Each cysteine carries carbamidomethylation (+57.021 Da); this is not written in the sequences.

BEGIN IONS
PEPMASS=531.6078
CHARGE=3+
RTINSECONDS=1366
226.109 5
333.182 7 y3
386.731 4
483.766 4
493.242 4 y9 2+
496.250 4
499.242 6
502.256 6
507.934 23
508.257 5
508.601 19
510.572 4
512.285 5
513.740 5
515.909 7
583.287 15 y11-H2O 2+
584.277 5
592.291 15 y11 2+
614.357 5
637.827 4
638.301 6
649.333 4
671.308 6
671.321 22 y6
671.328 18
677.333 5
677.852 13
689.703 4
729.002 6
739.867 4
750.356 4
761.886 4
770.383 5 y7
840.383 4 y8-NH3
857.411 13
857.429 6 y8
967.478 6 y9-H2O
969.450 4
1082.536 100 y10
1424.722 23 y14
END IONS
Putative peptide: APAGITPQSVSNHASR
Confidence: 99%
Lower-ranked matches: none in contention
PTMs: none; Calculated mass: 1591.8067 Da; Explained intensity: 50%; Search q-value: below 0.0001; Protein match: Cell surface protein SprA (sprA, A0A3M7TB84); Location: 880-895; Organism: Chryseobacterium nematophagum; Measured neutral mass: 1591.802 Da

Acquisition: Organism: Chryseobacterium nematophagum. Sample conditions: material: culture supernatant (secreted proteins); genotype: wild type; time: overnight culture; extract: TCA precipitation. Enzyme: trypsin. Tandem mass spectra were obtained on timsTOF HT.